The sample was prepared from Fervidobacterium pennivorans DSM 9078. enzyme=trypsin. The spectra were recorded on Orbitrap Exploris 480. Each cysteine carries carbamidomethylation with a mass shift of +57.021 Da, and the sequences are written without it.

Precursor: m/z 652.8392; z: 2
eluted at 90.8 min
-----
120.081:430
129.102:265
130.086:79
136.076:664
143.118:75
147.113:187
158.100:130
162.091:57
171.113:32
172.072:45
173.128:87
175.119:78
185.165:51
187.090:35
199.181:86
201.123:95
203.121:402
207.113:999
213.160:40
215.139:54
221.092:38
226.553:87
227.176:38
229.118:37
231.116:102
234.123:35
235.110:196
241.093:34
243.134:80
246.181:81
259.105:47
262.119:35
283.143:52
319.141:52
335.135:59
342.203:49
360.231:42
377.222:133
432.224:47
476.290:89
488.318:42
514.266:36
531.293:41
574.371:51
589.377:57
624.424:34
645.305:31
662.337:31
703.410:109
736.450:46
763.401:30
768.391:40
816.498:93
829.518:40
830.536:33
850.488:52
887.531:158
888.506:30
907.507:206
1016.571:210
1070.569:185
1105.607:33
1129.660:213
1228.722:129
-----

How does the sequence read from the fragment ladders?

Precursor record: m/z 652.8392 | charge 2+ | neutral mass 1303.664 Da.

We read the y series from the C-terminus, starting from water plus a proton (19.018):
y1 147.113: +128.095 = K
y2 246.181: +99.068 = V
y3 377.222: +131.041 = M
y4 476.290: +99.068 = V
y5 589.377: +113.087 = L/I
y6 736.450: +147.073 = F
y7 850.488: +114.038 = N
y8 907.507: +57.019 = G
y9 1070.569: +163.062 = Y
The last y ion falls 234.10 short of MH+, which corresponds to possibly A + Y, or F + S, or H + P (order not shown)

Sequence with mass gaps: (234.10 Da)YGNFLVMVK. Mass does not tell L from I, so L stands for either.

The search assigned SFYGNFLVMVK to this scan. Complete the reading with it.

Gap 234.10 -> SF (234.100)
Its calculated mass is 1303.663 Da, and the precursor gives 1303.664.

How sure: very strong
Peaks accounted for: a2 (207.11), Y immonium (136.08), F immonium (120.08), y1-H2O (129.10), y8 (907.51), b2 (235.11), y1 (147.11), y9 (1070.57), y3 (377.22), y4 (476.29), y2 (246.18), y1-NH3 (130.09), int(YGN) (335.14), y5 (589.38), y7 (850.49), int(GNF) (319.14), int(LV-CO) (185.17), int(GNFL) (432.22), y6 (736.45), int(GN) (172.07), int(FLV) (360.23), int(LV) (213.16), int(YG) (221.09), int(NF) (262.12), int(NF-CO) (234.12)
Further peaks fit a co-eluting peptide: MVGNSLEVLEAIETLKGR/3 at m/z 653.69, with y1 (175.12), b2 (231.12), y5 (574.37), y6 (703.41), y7 (816.50), y8 (887.53), y9 (1016.57), y10 (1129.66), y11 (1228.72)